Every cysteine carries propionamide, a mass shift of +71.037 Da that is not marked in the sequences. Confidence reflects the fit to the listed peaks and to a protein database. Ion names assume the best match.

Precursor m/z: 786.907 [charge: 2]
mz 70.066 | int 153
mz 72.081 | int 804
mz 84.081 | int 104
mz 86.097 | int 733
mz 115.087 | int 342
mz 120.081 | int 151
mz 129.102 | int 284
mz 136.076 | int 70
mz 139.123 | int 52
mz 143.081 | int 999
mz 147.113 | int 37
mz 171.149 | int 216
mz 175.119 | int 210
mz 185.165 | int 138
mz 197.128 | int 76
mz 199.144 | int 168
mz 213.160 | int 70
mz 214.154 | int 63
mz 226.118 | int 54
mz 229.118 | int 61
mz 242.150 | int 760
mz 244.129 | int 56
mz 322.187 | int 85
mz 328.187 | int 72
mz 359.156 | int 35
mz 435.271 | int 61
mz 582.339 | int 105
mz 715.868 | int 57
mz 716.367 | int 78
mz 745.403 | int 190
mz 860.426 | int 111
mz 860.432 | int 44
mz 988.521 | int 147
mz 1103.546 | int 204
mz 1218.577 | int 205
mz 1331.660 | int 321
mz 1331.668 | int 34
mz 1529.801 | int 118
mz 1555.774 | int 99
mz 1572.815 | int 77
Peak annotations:
175.119 → y1 +R
322.187 → y2 +F
435.271 → y3 +L
582.339 → y4 +F
745.403 → y5 +Y
860.432 → y6 +D
988.521 → y7 +K
1103.546 → y8 +D
1218.577 → y9 +D
1331.660 → y10 +L
715.868 → y11^2 +V
143.081 → b1 +(carb)-V
242.150 → b2 +V
115.087 → a1
214.154 → a2
185.165 → int(VL-CO)
213.160 → int(VL)
229.118 → int(LD)
244.129 → int(DK)
328.187 → int(VLD)
359.156 → int(DDK)
72.081 → imm. V
84.081 → imm. K-NH3
86.097 → imm. L/I
120.081 → imm. F
136.076 → imm. Y
716.367 → y11^2 iso1
Top candidate: (carb)-VVLDDKDYFLFR (0.90)
Molecular formula: C74H109N17O21
Calculated mass: 1571.7984 Da
Source protein: 10 kDa heat shock protein, mitochondrial (HSPE1, P61604)
Location: 81-92
Organism: Homo sapiens

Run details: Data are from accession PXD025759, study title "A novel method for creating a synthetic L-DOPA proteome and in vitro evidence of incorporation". Species of origin: Homo sapiens. Sample conditions: strain: SH-SY5Y; material: cell lysate tryptic digest (pooled, untreated cells); treatment: tyrosinase conversion; dose: tyrosinase:peptide 1:1. enzyme=trypsin. The experiment used Q Exactive as its mass spectrometer.